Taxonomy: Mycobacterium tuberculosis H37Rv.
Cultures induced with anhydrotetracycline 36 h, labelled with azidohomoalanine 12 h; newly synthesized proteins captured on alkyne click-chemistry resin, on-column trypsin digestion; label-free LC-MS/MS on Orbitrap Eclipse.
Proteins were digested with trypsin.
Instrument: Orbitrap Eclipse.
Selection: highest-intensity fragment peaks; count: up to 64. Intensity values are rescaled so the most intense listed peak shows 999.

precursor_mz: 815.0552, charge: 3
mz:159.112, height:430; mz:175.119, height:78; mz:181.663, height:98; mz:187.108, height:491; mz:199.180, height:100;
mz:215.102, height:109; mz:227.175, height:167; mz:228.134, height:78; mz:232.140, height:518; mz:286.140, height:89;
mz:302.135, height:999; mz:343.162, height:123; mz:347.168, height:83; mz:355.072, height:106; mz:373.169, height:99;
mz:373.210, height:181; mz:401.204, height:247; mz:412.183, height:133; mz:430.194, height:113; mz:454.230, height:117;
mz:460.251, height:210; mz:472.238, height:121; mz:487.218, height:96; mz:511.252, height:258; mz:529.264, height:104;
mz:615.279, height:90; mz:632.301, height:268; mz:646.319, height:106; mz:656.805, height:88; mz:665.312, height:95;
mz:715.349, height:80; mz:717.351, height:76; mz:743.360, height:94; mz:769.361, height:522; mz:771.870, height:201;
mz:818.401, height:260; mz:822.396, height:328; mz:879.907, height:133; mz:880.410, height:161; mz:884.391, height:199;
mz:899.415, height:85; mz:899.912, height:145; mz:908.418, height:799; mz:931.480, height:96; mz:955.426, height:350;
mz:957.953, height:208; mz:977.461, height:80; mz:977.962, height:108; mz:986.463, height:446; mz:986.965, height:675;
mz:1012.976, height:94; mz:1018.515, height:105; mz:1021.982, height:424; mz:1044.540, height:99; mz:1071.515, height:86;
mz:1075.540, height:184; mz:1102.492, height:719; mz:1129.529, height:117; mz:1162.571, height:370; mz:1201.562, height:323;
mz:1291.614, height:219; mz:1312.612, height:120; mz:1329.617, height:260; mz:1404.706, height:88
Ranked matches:
1) SVDVAGVGDTGGVQVFADHGDLDGR (prob. 0.99)
Modified residues: none; Elemental formula: C102H159N31O39; Precursor mass error: +1.1 ppm; Bond coverage: 21 of 24; Source protein: Molybdopterin molybdenumtransferase 1 (moeA1, P9WJQ7); Residues: 58-82; Organism: Mycobacterium tuberculosis; Measured neutral mass: 2442.144 Da; Residues the ladder does not order: S1-V2, G12-V13, G20-D21
Matched peaks: 159.112 -> a2 | 175.119 -> y1 | 187.108 -> b2 | 215.102 -> internal VD | 228.134 -> internal VQ | 232.140 -> y2 | 286.140 -> internal DVA | 302.135 -> b3 | 343.162 -> internal DVAG | 347.168 -> y3 | 373.169 -> internal VGDT | 373.210 -> a4 | 401.204 -> b4 | 454.230 -> b5-H2O | 460.251 -> y4 | 472.238 -> b5 | 511.252 -> b6-H2O | 529.264 -> b6 | 615.279 -> y6-NH3 | 632.301 -> y6 | 656.805 -> y12-NH3^2+ | 665.312 -> y12^2+ | 743.360 -> y14^2+ | 769.361 -> y7 | 771.870 -> y15^2+ | 822.396 -> y16^2+ | 879.907 -> y17^2+ | 880.410 -> y17^2+ isotope | 884.391 -> y8 | 899.415 -> y18-H2O^2+ | 899.912 -> y18-NH3^2+ | 908.418 -> y18^2+ | 955.426 -> y9 | 957.953 -> y19^2+ | 977.461 -> y20-H2O^2+ | 977.962 -> y20-H2O^2+ isotope | 986.463 -> y20^2+ | 986.965 -> y20^2+ isotope | 1012.976 -> y21-H2O^2+ | 1021.982 -> y21^2+ | 1071.515 -> y22^2+ | 1102.492 -> y10 | 1201.562 -> y11 | 1329.617 -> y12
Probably co-isolated: LLLESGSITAGEIGDR/2 at m/z 815.94, with 227.175 -> b2 | 646.319 -> y6 | 717.351 -> y7 | 818.401 -> y8 | 931.480 -> y9 | 1018.515 -> y10 | 1075.540 -> y11 | 1162.571 -> y12 | 1291.614 -> y13 | 1404.706 -> y14